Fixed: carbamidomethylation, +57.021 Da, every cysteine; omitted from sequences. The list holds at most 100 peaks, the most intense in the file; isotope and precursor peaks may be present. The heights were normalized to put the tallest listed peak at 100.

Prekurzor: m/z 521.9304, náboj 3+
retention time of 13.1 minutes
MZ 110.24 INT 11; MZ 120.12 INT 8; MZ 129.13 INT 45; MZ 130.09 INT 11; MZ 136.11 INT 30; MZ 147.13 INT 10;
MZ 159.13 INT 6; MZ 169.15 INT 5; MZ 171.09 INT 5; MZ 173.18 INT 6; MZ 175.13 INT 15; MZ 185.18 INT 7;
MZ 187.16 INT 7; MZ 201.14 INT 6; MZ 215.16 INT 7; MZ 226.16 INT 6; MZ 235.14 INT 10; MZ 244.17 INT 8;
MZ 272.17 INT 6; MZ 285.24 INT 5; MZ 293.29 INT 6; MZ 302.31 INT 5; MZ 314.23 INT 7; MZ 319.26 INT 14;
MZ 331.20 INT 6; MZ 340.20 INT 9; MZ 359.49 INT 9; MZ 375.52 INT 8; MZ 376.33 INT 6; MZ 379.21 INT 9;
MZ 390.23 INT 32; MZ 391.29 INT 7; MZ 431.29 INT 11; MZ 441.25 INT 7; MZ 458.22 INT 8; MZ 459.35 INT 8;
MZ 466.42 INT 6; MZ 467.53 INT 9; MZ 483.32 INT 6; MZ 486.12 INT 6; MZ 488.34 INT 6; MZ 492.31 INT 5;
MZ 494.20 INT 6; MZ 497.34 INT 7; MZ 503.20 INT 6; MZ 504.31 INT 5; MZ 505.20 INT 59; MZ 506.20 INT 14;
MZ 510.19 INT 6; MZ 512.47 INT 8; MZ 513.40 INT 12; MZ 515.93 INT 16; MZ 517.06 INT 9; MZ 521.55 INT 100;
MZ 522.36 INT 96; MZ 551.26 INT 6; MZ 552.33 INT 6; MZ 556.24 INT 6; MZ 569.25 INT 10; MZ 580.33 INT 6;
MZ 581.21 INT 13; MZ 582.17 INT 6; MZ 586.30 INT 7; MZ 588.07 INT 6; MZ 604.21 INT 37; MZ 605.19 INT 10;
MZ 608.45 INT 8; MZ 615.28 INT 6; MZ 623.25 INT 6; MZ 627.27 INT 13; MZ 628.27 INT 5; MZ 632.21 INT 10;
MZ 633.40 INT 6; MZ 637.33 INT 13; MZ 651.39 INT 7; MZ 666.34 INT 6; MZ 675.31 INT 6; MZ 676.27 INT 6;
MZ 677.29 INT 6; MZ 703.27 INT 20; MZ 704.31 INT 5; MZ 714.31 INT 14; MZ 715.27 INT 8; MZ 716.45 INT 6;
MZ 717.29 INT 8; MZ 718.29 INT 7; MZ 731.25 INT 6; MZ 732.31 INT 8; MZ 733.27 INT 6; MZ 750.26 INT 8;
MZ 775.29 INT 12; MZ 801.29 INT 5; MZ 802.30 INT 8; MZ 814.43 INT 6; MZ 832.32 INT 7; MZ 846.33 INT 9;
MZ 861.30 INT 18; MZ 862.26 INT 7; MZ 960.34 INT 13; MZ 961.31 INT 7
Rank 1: KTPNQYEVVDASGR
Reliability: near certain
Modified residues: none | Chemical formula: C66H106N20O24 | Monoisotopic mass: 1562.7689 Da | Precursor error: +0.3 ppm | Share of listed intensity explained: 31% | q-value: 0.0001 | Protein's organism: Drosophila melanogaster | Neutral mass: 1562.769 Da
Ions assigned: 175.13 = y1 | 319.26 = y3 | 390.23 = y4 | 505.20 = y5 | 604.21 = y6 | 703.27 = y7 | 832.32 = y8 | 441.25 = b4 | 569.25 = b5 | 732.31 = b6 | 861.30 = b7 | 431.29 = b7++ | 960.34 = b8 | 623.25 = b11++ | 551.26 = b5-H2O | 714.31 = b6-H2O | 136.11 = imm(Y) | 391.29 = y4 iso1 | 506.20 = y5 iso1 | 605.19 = y6 iso1 | 704.31 = y7 iso1 | 862.26 = b7 iso1 | 961.31 = b8 iso1

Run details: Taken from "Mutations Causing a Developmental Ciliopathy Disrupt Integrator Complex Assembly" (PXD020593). Organisms in this study: Drosophila melanogaster and Homo sapiens. Protease: trypsin. Note that the instrument was Orbitrap Fusion. Fragments were measured at unit resolution, so match them within 0.5 m/z.